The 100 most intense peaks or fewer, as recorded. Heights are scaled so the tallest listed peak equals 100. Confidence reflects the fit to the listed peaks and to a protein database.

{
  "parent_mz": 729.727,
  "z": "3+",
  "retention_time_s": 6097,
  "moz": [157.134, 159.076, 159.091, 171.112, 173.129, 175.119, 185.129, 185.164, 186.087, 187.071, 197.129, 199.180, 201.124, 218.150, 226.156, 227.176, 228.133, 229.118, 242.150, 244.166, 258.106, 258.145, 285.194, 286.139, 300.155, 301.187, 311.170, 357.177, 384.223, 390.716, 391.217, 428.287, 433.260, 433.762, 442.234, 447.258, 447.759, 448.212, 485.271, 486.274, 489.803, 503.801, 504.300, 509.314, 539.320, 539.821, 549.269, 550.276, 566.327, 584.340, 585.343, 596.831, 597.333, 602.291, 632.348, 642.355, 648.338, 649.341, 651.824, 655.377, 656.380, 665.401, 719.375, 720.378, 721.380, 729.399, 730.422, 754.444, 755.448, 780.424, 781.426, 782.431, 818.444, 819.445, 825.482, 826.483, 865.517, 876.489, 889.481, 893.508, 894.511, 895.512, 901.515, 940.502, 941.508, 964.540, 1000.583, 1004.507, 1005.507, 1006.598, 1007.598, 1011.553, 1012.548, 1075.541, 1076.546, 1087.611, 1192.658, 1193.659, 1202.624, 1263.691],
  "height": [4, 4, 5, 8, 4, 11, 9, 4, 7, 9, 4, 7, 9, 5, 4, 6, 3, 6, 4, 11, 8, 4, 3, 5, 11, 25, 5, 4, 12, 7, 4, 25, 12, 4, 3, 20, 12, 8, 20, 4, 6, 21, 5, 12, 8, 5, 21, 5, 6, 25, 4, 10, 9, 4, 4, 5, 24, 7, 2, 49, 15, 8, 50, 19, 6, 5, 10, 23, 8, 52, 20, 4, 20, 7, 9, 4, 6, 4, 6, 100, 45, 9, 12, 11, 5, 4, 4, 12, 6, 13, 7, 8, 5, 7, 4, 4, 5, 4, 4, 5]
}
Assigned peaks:
- 175.119: y1 +R
- 889.481: y8
- 229.118: b2 +DL
- 300.155: b3 +A
- 442.234: b5 +AA
- 825.482: b9
- 940.502: b10 +D
- 201.124: a2
- 826.483: b9 isotope
- 941.508: b10 isotope
Peptide: DLAAAAAKLDGTLSVDLASTQR - 90%
Elemental formula: C92H159N27O34
Calculated monoisotopic mass: 2186.1543 Da
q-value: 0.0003
Protein match: Outer dynein arm-docking complex subunit 1 (ODAD1, Q96M63)
Position in protein: 504-525
Protein's organism: Homo sapiens
Measured neutral mass: 2186.159 Da
Likely interfering peptide: SGLDSVSSWLPLAK (2+, m/z 730.40): y2 218.150, b3 258.145, y4 428.287, y8 901.515, y9 1000.583, y10 1087.611

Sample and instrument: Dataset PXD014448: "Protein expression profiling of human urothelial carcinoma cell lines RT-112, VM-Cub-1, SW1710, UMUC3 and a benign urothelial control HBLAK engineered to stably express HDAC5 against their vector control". Organism: Homo sapiens. Recorded for this sample: strain: SW1710; material: cultured cells; genotype: HDAC5 overexpression (lentiviral); health: urothelial carcinoma; medium: DMEM GlutaMAX with 10% fetal calf serum. Digested with trypsin. Spectra were recorded on Q Exactive using HCD fragmentation.